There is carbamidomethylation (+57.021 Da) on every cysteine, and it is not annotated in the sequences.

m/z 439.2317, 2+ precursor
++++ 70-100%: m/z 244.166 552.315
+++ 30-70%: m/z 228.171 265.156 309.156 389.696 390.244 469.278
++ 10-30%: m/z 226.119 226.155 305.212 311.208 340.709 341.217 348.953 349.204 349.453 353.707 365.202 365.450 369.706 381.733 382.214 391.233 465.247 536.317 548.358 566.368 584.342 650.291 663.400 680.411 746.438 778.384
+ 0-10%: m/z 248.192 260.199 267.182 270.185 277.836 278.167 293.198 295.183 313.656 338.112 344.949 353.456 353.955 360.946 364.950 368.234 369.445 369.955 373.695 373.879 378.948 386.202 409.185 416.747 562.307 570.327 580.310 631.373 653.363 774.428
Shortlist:
1) VKT[Phospho]PQPK, probability 99%
Modified residues: phosphorylation on T3 | Molecular formula: C36H65N10O13P | Mass error: +2.1 ppm | Explained intensity: 46% | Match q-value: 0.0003 | Protein: Histone H1.3 (H1-3, P16402) | Organism: Homo sapiens | Stretches of unproven order: P4-Q5, P6-K7
Marked peaks:
y2 244.166
y4 469.278
y5 650.291
y6 778.384
y6(2+) 389.696
b2 228.171
b3 409.185
y2-H2O 226.155
y5-H3PO4 552.315
y6-H3PO4 680.411
y6-H3PO4(2+) 340.709
b3-H3PO4 311.208
b5-H3PO4 536.317
precursor-H3PO4(2+) 390.244
PQ internal 226.119

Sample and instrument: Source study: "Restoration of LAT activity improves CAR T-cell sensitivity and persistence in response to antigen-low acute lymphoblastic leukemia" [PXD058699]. The sample comes from Homo sapiens. Sample conditions: strain: Jurkat (CD22BBz CAR clone) co-incubated with NALM6; material: cells; time: 15 min co-incubation; extract: phosphopeptides (TiO2 and Fe-NTA enrichment); fraction: high pH fraction 11. The proteins had been digested by trypsin. Fragmentation: HCD; instrument: Q Exactive HF-X.